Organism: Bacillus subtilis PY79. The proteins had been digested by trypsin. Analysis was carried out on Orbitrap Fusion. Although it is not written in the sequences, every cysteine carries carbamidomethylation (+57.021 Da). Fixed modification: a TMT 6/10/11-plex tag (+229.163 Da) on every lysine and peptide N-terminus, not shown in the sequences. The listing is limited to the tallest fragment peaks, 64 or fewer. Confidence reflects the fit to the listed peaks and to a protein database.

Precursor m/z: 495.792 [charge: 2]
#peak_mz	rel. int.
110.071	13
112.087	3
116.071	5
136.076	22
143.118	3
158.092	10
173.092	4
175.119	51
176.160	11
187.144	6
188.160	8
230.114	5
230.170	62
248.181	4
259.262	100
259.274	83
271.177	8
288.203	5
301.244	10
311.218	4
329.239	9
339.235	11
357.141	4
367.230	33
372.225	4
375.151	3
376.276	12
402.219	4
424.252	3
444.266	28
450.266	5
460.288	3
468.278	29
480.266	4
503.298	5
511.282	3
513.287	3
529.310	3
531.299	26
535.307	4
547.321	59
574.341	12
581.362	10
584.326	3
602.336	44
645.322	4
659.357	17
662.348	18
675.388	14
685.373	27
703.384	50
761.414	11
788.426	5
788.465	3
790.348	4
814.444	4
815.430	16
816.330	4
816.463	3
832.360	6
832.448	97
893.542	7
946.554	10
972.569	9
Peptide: VDSATIR, almost certain
Modifications: only the fixed ones; Calculated mass: 989.5708 Da; Intensity explained: 44%; Bond coverage: 6 of 6; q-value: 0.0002; Protein's organism: Bacillus subtilis
Assignments:
  112.087 imm(R-NH3)
  158.092 y1-NH3+
  175.119 y1+
  230.170 intact tag
  271.177 y2-NH3+
  288.203 y2+
  301.244 a1+
  329.239 b1+
  372.225 y3-NH3+
  375.151 internal DSAT
  444.266 b2+
  460.288 y4+
  503.298 a3+
  513.287 b3-H2O+
  529.310 y5-H2O+
  531.299 b3+
  547.321 y5+
  574.341 a4+
  584.326 b4-H2O+
  602.336 b4+
  645.322 y6-NH3+
  662.348 y6+
  675.388 a5+
  685.373 b5-H2O+
  703.384 b5+
  816.463 b6+